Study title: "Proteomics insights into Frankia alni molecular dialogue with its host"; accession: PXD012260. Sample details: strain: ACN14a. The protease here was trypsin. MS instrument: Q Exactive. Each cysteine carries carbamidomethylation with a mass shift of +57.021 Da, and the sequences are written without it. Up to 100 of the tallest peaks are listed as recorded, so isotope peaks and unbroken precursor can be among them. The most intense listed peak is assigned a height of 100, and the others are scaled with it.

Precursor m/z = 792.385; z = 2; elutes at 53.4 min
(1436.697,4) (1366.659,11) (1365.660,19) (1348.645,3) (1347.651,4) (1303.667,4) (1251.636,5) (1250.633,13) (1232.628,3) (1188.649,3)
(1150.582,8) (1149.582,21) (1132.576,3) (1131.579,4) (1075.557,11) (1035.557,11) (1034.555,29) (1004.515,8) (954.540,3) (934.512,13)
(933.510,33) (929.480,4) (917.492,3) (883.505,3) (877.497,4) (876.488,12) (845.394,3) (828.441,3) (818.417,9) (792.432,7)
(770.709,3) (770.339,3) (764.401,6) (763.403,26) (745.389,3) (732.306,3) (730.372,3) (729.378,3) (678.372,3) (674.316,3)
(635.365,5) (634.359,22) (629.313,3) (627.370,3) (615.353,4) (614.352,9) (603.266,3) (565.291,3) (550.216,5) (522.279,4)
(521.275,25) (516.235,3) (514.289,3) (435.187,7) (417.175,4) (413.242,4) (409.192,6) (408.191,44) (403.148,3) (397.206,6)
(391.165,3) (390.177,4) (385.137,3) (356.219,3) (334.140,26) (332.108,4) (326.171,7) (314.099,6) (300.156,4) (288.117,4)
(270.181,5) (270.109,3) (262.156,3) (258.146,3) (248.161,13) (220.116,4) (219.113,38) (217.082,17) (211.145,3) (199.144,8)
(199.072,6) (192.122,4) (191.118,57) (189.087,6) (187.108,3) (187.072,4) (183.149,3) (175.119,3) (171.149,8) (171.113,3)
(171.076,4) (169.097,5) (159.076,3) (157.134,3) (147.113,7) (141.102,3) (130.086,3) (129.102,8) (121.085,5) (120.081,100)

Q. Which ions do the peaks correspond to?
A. Imm-F at 120.081, a2 at 191.118, y3 at 408.191, b2 at 219.113, y8 at 933.510, y9 at 1034.555, y6 at 763.403, b3 at 334.140, y4 at 521.275, y5 at 634.359, y10 at 1149.582, y12 at 1365.660, int DT at 217.082, y2 at 248.161, y11 at 1250.633, y8 isotope at 934.512, y7 at 876.488, y9 isotope at 1035.557, y12 isotope at 1366.659, y10 isotope at 1150.582, y1-H2O at 129.102, y1 at 147.113, b4 at 435.187, int DT-CO at 189.087, y3 isotope at 409.192, y6 isotope at 764.401, int DTD-H2O at 314.099, int DT-H2O at 199.072, y11 isotope at 1251.636, y5 isotope at 635.365, b5 at 550.216, Imm-F isotope at 121.085, int AD at 187.072, y12-H2O at 1347.651, y3-H2O at 390.177, a2 isotope at 192.122, int GLE at 300.156, int ADT at 288.117, y13 at 1436.697, int DTD at 332.108, b4-H2O at 417.175, y7 isotope at 877.497, y4 isotope at 522.279, int GLEL at 413.242, y10-H2O at 1131.579, b2 isotope at 220.116, y3-NH3 at 391.165, int ADTD at 403.148, y12-H2O isotope at 1348.645, y6-H2O at 745.389, y1-NH3 at 130.086, int TG at 159.076, y10-H2O isotope at 1132.576, y11-H2O at 1232.628, int GL at 171.113, int ADT-H2O at 270.109, int LEL at 356.219

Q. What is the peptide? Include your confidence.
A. FADTDTGLELLCTK
Confidence: near certain, 99%
Alternative assignments: none